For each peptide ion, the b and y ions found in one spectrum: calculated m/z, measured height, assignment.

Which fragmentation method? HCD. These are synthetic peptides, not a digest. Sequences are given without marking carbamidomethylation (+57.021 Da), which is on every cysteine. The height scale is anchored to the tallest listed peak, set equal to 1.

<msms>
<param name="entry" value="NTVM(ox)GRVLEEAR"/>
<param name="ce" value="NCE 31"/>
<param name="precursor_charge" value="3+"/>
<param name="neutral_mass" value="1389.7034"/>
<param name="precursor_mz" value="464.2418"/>
<Mz>175.119 188.103 216.098 246.156 315.166 375.199 465.262 504.241 538.779 588.314 617.325 638.838 716.394 887.477</Mz>
<int>0.230 0.276 0.174 0.487 0.026 0.117 0.470 0.177 1.000 0.855 0.103 0.222 0.052 0.014</int>
<assignment>"y1" "y3²⁺" "b2" "y2" "b3" "y3" "y8²⁺" "y4" "y9²⁺" "y10²⁺" "y5" "y11²⁺" "y6" "b8"</assignment>
</msms>

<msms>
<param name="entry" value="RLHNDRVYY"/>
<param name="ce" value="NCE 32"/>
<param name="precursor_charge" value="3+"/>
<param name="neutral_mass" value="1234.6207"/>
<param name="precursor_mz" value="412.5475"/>
<Mz>182.081 204.129 261.151 270.192 318.664 345.145 396.715 407.251 446.249 483.725 521.294 527.781 600.314 636.321 715.341 829.384 966.443</Mz>
<int>0.317 0.183 0.066 0.254 0.042 0.080 1.000 0.171 0.255 0.028 0.017 0.253 0.093 0.077 0.165 0.273 0.006</int>
<assignment>"y1" "b3²⁺" "b4²⁺" "b2" "b5²⁺" "y2" "b6²⁺" "b3" "b7²⁺" "y7²⁺" "b4" "b8²⁺" "y4" "b5" "y5" "y6" "y7"</assignment>
</msms>

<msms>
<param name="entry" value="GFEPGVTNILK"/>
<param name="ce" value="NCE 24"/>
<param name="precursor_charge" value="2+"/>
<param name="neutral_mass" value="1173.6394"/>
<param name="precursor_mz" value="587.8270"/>
<Mz>147.113 205.097 260.197 334.140 372.734 373.281 421.261 431.193 485.782 487.324 488.214 587.282 588.372 687.440 688.330 744.461 841.514 915.457 970.557 1028.541</Mz>
<int>0.039 0.500 0.027 0.154 0.008 0.007 0.865 0.005 0.046 0.022 0.005 0.024 0.146 0.023 0.002 0.071 1.000 0.004 0.066 0.005</int>
<assignment>"y1" "b2" "y2" "b3" "y7²⁺" "y3" "y8²⁺" "b4" "y9²⁺" "y4" "b5" "b6" "y5" "y6" "b7" "y7" "y8" "b9" "y9" "b10"</assignment>
</msms>

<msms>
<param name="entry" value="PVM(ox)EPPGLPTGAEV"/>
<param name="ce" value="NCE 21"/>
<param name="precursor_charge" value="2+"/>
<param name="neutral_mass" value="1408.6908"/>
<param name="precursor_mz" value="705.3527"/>
<Mz>247.129 344.164 375.187 473.206 573.288 724.333 837.417 937.499 1035.518 1163.577 1292.619</Mz>
<int>0.046 0.032 0.032 0.121 0.746 0.029 1.000 0.112 0.099 0.212 0.042</int>
<assignment>"y2" "b3" "y4" "b4" "y6" "b7" "b8" "y10" "b10" "b12" "b13"</assignment>
</msms>

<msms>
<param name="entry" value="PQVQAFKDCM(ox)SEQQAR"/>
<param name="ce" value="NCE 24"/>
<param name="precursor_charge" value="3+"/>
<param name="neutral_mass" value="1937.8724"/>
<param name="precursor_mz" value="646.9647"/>
<Mz>175.119 226.119 246.156 325.187 374.215 453.246 457.740 502.273 513.211 524.283 570.724 611.273 631.316 634.772 654.789 671.351 708.306 718.348 743.824 783.340 807.854 847.369 857.388 865.383 921.417 1140.441</Mz>
<int>0.051 0.799 0.027 0.260 0.018 0.093 0.020 0.071 0.033 0.061 0.019 0.029 0.034 0.083 0.020 0.061 0.166 0.100 0.271 0.026 0.445 0.024 1.000 0.028 0.187 0.041</int>
<assignment>"y1" "b2" "y2" "b3" "y3" "b4" "b8²⁺" "y4" "y8²⁺" "b5" "y9²⁺" "b10²⁺" "y5" "y10²⁺" "b11²⁺" "b6" "y11²⁺" "y6" "y12²⁺" "b13²⁺" "y13²⁺" "b14²⁺" "y14²⁺" "y7" "y15²⁺" "y9"</assignment>
</msms>

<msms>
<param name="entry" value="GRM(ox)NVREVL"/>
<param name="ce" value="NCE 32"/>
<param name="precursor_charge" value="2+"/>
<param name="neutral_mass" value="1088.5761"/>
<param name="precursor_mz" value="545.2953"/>
<Mz>132.102 214.130 231.170 365.693 430.214 479.748 516.314 574.277 615.382 729.425 876.461</Mz>
<int>0.886 0.689 0.527 0.595 1.000 0.745 0.552 0.281 0.482 0.929 0.655</int>
<assignment>"y1" "b2" "y2" "b6²⁺" "b7²⁺" "b8²⁺" "y4" "b5" "y5" "y6" "y7"</assignment>
</msms>

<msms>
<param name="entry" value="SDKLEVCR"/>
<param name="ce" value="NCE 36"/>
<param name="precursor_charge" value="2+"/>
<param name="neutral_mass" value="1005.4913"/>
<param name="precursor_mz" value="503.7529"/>
<Mz>175.119 203.066 331.161 335.150 402.723 434.218 444.245 460.237 563.261 573.288 672.356 676.345 804.440 919.467</Mz>
<int>0.140 0.047 0.034 0.086 0.110 0.272 0.103 0.026 0.808 0.017 0.005 1.000 0.145 0.017</int>
<assignment>"y1" "b2" "b3" "y2" "y6²⁺" "y3" "b4" "y7²⁺" "y4" "b5" "b6" "y5" "y6" "y7"</assignment>
</msms>

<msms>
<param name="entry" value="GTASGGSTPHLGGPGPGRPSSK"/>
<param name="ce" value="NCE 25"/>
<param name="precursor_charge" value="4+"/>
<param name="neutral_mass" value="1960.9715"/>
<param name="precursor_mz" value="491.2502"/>
<Mz>147.113 159.076 317.146 364.706 470.254 498.765 511.271 530.278 549.285 555.307 578.296 601.975 672.363 823.424</Mz>
<int>0.086 0.323 0.063 0.047 0.040 0.048 0.036 0.268 1.000 0.052 0.948 0.586 0.249 0.108</int>
<assignment>"y1" "b2" "b4" "y7²⁺" "y10²⁺" "y11²⁺" "y16³⁺" "y17³⁺" "y18³⁺" "y12²⁺" "y19³⁺" "y20³⁺" "y14²⁺" "y18²⁺"</assignment>
</msms>